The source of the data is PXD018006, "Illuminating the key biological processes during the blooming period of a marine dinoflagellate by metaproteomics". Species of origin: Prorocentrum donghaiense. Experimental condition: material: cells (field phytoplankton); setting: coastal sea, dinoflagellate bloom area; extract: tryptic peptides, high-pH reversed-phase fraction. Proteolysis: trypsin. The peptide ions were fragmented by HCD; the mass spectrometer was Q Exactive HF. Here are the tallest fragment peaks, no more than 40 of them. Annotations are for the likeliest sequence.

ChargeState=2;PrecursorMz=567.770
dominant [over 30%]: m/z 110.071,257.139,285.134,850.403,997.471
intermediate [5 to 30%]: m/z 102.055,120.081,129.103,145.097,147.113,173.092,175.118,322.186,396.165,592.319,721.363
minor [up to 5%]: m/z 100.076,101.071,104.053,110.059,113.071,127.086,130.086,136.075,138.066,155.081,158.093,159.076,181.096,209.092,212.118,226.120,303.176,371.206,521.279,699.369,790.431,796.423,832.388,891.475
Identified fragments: 175.118 y1+ | 303.176 y3+ | 521.279 y5+ | 592.319 y6+ | 721.363 y7+ | 850.403 y8+ | 997.471 y9+ | 285.134 b2+ | 158.093 y1-NH3+ | 832.388 y8-H2O+ | 396.165 b3-H2O+ | 257.139 a2+ | 102.055 immonium E | 110.071 immonium H | 120.081 immonium F
Assignment: HFEEAFAGAR
Est. probability: 0.99
Alternative assignments: none
Formula: C51H71N15O15
Calculated mass: 1133.5254 Da
Share of listed intensity explained: 79%
Bonds covered: 7 of 9
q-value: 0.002
Residues the ladder does not order: F6-A7, G8-A9